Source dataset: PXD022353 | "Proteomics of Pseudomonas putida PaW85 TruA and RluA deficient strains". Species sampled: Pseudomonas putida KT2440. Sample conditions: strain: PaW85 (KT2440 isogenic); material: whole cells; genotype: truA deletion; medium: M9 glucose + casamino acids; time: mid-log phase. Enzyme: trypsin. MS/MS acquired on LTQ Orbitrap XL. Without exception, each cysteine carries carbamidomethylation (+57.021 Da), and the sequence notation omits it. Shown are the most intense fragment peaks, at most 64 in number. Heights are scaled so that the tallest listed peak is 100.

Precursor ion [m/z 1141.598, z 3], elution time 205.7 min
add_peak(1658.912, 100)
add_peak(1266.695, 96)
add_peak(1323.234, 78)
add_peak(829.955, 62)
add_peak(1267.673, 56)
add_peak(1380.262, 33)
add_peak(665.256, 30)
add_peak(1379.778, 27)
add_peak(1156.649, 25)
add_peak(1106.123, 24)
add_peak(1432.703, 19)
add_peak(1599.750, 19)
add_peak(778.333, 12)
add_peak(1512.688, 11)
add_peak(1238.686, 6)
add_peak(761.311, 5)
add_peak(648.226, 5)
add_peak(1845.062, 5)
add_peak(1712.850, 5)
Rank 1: DSQGNYIIGYTGPVISVPAGGKVETSALLYAGPK, probability 60%
Precursor neutral mass: 3421.772 Da
Fragment annotation:
add_peak(1658.912, 100) y17
add_peak(1266.695, 96) y26 2+
add_peak(1323.234, 78) y27 2+
add_peak(829.955, 62) y17 2+
add_peak(1267.673, 56) none
add_peak(1380.262, 33) none
add_peak(665.256, 30) b6
add_peak(1379.778, 27) y28 2+
add_peak(1156.649, 25) y24 2+
add_peak(1106.123, 24) y23 2+
add_peak(1432.703, 19) none
add_peak(1599.750, 19) none
add_peak(778.333, 12) b7
add_peak(1512.688, 11) none
add_peak(1238.686, 6) none
add_peak(761.311, 5) b7-NH3
add_peak(648.226, 5) b6-NH3
add_peak(1845.062, 5) none
add_peak(1712.850, 5) none